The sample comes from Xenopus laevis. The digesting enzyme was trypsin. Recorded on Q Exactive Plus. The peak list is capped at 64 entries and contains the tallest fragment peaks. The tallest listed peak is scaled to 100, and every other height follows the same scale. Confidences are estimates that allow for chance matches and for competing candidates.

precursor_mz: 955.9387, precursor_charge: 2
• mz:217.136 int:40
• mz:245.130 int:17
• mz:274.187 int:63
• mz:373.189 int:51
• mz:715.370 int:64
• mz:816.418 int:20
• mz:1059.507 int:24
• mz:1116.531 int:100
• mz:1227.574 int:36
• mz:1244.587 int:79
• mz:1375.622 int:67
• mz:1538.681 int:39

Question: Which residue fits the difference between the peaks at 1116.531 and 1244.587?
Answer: Gap 128.056: glutamine (Q), residue mass 128.059.

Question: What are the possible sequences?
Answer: {"MLQYMQGGGETPQTDVR": "99%"}

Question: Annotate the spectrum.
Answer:
m/z 1116.531: y11
m/z 1244.587: y12
m/z 1375.622: y13
m/z 715.370: y6
m/z 274.187: y2
m/z 373.189: b3
m/z 217.136: a2
m/z 1538.681: y14
m/z 1059.507: y10
m/z 816.418: y7
m/z 245.130: b2

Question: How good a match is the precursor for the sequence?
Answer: We calculate m/z 955.9404, so the error is -1.8 ppm.